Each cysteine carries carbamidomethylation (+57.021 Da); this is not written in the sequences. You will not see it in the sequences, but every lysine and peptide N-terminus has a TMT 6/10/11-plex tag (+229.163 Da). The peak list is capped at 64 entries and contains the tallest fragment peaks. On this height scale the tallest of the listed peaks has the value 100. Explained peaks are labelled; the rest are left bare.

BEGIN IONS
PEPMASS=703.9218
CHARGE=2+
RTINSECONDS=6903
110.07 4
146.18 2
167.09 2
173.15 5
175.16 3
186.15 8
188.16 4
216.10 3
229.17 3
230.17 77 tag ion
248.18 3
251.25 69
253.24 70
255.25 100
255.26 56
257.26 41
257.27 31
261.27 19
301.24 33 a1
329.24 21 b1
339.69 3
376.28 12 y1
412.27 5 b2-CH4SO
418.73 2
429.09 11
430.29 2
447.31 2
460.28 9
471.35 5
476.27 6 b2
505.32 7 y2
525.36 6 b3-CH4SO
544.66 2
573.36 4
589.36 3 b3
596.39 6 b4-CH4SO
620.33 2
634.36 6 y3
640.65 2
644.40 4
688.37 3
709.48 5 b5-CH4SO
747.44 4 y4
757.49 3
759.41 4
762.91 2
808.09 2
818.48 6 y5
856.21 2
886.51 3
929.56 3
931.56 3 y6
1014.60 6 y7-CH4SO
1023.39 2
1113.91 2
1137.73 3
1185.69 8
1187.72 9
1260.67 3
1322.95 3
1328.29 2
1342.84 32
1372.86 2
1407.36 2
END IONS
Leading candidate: VM(ox)IALEEK, probability 90%
Elemental formula: C57[13C]8H113N11[15N]2O18S
Explained intensity: 27%
Bond coverage: 7 of 7
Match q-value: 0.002

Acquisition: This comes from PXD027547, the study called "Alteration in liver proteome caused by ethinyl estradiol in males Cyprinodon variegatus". Species: Cyprinodon variegatus. Conditions of this sample: run type: fraction series; material: liver; sex: male; TMT mix: 5 ethinyl estradiol 100 ng/L pools and 5 solvent control (DMSO) pools; time: 7 days exposure. Digestion was done with trypsin. Instrument used: LTQ Orbitrap Elite.